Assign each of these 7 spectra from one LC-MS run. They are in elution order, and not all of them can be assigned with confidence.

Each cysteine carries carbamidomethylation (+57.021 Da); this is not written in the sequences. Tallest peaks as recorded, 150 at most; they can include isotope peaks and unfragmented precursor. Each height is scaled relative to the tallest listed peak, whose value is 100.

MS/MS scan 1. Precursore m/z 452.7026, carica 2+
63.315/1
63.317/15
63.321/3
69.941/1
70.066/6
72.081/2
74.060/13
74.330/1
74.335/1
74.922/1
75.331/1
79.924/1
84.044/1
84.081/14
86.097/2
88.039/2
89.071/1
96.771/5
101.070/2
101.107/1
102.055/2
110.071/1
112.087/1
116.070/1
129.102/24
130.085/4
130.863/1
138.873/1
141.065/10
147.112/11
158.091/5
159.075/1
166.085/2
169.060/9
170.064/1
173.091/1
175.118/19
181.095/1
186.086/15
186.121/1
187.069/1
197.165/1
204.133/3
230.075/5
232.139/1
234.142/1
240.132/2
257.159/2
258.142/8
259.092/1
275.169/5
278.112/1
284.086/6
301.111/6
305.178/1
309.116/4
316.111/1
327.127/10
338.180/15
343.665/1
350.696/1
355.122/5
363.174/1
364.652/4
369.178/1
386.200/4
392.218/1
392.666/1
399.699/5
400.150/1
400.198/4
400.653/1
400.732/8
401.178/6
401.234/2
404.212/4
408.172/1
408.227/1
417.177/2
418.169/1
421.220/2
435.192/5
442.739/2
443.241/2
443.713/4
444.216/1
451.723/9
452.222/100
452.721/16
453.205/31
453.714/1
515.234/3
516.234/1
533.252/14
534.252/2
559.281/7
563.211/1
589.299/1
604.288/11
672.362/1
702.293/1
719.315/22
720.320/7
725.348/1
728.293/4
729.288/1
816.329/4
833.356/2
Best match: unknown

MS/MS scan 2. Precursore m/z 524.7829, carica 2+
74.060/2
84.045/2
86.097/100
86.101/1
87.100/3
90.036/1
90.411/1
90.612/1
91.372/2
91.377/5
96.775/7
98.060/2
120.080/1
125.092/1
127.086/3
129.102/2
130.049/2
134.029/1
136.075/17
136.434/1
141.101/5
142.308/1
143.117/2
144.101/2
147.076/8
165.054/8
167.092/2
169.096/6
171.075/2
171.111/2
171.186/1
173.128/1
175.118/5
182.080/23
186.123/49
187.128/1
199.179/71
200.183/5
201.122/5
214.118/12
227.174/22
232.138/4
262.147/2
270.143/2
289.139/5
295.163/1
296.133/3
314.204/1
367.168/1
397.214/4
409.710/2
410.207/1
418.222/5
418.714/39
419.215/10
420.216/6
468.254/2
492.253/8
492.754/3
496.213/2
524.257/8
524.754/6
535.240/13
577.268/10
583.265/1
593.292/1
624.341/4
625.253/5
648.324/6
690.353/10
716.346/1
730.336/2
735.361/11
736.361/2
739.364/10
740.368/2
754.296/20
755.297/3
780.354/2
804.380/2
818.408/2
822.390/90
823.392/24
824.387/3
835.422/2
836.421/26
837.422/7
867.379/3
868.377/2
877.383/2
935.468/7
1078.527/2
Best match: no reliable match

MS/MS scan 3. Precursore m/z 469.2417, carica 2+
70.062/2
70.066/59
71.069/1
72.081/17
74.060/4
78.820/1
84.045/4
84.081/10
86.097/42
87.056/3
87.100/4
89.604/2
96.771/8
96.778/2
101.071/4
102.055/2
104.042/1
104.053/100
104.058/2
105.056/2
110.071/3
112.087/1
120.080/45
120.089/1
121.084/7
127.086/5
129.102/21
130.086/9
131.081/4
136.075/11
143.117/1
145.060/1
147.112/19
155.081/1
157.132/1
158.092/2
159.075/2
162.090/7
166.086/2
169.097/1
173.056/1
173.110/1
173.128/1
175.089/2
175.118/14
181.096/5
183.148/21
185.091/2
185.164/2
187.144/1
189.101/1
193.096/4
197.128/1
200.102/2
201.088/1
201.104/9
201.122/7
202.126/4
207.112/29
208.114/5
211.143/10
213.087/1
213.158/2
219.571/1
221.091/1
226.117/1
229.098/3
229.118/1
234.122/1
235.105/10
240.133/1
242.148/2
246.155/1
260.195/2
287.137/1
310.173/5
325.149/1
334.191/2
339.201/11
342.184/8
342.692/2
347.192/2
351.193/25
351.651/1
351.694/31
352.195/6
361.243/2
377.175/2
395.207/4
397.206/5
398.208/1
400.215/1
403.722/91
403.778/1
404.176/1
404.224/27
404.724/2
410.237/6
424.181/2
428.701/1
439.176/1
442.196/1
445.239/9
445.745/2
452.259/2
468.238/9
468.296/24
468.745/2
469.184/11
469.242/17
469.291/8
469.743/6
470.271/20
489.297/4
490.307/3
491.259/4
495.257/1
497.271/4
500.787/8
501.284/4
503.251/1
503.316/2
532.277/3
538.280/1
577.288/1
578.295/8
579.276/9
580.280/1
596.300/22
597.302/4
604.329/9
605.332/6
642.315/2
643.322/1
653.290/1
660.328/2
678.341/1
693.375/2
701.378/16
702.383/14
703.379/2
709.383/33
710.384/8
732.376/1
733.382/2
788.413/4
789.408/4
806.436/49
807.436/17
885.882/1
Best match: MPLQASYK
Estimated confidence: strong
Order taken from the database: Q4-A5
Fragment annotation: y1 (147.112) | y2 (310.173) | y3 (397.206) | y5 (596.300) | y6 (709.383) | y7 (806.436) | y7++ (403.722) | b2 (229.098) | b3 (342.184) | y1-H2O (129.102) | y1-NH3 (130.086) | y5-H2O (578.295) | y5-NH3 (579.276) | y7-NH3++ (395.207) | a2 (201.104) | precursor++ (469.242) | int. AS-CO (131.081) | int. AS (159.075) | int. PL-CO (183.148) | int. QA (200.102) | int. PL (211.143) | int. LQ (242.148) | int. PLQ (339.201) | int. LQAS (400.215) | int. PLQA (410.237) | int. PLQAS (497.271) | int. PLQASY (660.328) | imm. P (70.066) | imm. Q-NH3 (84.045) | imm. K-NH3 (84.081) | imm. L/I (86.097) | imm. Q (101.071) | imm. M (104.053) | imm. Y (136.075) | imm. P isotope (71.069) | imm. L/I isotope (87.100) | imm. M isotope (105.056) | y3 isotope (398.208) | y7++ isotope (404.224) | y7++ 2nd isotope (404.724) | precursor++ isotope (469.743) | y5-NH3 isotope (580.280) | y5 isotope (597.302) | y6 isotope (710.384) | y7 isotope (807.436)

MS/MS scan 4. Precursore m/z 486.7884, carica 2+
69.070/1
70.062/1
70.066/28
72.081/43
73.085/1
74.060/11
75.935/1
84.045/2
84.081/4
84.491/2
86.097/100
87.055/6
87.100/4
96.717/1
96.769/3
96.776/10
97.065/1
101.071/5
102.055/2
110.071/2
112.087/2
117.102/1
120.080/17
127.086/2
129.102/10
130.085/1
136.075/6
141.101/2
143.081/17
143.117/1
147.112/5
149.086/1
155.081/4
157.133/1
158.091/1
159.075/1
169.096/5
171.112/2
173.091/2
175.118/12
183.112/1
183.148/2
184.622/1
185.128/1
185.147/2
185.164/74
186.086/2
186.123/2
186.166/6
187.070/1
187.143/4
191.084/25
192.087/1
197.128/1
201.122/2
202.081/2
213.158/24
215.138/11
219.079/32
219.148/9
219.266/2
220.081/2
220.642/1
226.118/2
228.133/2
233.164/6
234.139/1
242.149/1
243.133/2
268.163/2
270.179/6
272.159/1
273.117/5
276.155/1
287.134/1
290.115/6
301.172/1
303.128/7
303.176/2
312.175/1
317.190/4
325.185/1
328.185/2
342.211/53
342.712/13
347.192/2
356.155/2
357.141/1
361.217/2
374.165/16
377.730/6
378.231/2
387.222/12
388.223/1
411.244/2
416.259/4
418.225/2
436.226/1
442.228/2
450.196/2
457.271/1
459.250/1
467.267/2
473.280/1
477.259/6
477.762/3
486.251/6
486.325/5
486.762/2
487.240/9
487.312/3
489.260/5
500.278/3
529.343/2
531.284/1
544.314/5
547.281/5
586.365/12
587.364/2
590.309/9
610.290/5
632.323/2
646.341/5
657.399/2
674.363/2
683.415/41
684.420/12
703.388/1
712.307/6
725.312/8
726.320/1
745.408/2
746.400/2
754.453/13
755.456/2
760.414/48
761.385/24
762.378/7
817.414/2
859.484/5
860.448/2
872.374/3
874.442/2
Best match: unassigned

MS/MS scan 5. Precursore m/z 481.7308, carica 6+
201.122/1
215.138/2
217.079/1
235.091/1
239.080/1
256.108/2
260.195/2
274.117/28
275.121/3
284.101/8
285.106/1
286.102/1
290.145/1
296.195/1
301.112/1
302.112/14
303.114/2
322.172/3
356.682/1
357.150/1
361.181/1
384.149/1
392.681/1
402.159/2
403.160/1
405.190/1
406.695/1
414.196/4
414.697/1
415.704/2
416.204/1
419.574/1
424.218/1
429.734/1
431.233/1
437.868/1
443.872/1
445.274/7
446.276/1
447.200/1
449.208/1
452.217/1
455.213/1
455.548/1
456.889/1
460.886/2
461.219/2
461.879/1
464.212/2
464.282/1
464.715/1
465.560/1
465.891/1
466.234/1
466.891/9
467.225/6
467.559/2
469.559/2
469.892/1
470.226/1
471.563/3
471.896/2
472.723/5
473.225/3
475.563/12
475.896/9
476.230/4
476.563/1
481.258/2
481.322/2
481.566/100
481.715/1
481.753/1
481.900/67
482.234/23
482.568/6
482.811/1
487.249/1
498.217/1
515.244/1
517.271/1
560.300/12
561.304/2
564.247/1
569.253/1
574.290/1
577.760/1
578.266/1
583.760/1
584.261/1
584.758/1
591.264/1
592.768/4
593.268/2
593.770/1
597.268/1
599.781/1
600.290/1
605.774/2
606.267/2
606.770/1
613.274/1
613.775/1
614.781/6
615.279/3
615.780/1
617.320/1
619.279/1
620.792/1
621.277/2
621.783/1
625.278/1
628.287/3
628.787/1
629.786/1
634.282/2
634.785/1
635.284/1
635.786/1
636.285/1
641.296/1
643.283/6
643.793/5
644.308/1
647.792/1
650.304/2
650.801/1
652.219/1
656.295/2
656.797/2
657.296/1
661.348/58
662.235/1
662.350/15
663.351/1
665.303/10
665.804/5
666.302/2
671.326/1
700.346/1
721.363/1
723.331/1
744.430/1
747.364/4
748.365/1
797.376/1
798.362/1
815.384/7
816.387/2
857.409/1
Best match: unidentified

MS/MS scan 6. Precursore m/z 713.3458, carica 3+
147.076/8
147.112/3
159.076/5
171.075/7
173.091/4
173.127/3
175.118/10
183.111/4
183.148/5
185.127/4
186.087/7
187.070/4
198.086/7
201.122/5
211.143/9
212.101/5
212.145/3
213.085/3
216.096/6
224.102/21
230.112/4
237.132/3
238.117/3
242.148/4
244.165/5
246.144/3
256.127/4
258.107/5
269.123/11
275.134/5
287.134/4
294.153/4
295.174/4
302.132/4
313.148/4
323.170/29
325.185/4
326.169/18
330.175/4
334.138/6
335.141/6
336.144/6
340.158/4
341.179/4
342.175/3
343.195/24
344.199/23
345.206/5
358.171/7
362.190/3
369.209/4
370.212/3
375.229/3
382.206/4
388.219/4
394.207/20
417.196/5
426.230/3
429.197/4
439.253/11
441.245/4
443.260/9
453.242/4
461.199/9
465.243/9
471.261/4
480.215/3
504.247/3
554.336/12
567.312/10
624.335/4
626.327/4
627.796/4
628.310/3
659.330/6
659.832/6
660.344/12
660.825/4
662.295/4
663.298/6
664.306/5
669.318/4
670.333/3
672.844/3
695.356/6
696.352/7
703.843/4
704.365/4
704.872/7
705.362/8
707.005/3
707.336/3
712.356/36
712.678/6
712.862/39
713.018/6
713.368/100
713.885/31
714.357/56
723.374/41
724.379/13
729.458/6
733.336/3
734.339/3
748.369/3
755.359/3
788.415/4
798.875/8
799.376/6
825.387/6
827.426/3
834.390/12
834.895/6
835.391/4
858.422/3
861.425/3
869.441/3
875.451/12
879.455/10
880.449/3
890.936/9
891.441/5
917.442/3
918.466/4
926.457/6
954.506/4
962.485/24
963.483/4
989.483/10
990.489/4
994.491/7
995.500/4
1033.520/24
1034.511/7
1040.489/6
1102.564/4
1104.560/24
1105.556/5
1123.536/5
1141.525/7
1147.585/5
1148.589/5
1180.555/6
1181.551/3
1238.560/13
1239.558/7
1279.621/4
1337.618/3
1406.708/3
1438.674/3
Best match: no reliable match

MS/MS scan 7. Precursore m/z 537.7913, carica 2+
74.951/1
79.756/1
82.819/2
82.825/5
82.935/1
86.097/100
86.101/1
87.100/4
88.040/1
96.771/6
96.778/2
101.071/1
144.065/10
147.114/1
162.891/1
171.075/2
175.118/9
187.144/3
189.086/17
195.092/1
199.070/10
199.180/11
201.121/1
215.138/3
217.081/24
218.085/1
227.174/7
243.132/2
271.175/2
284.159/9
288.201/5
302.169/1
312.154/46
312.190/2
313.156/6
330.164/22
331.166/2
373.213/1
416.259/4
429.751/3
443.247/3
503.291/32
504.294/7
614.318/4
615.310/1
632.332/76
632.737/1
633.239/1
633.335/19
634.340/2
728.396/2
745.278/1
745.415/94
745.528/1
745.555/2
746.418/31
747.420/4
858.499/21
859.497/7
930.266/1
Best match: SELIEEARK
Estimated confidence: moderate
Fragment annotation: y1 (147.114) | y4 (503.291) | y5 (632.332) | y6 (745.415) | y6++ (373.213) | y7 (858.499) | y7++ (429.751) | b2 (217.081) | b3 (330.164) | b4 (443.247) | y5-H2O (614.318) | y5-NH3 (615.310) | y6-NH3 (728.396) | b2-H2O (199.070) | b3-H2O (312.154) | a2 (189.086) | a3 (302.169) | int. LI-CO (199.180) | int. EL-CO (215.138) | int. LI (227.174) | int. EL (243.132) | imm. L/I (86.097) | imm. L/I isotope (87.100) | b2 isotope (218.085) | b3-H2O isotope (313.156) | b3 isotope (331.166) | y4 isotope (504.294) | y5 isotope (633.335) | y5 2nd isotope (634.340) | y6 isotope (746.418) | y6 2nd isotope (747.420) | y7 isotope (859.497)

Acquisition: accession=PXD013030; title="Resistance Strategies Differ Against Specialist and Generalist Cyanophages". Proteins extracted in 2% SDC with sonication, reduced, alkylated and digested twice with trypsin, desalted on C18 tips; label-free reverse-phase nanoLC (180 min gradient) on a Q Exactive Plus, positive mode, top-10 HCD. Sample conditions: organism: Synechococcus; treatment: cyanophage infection. Protease for the digest: trypsin. The spectra were recorded with HCD fragmentation.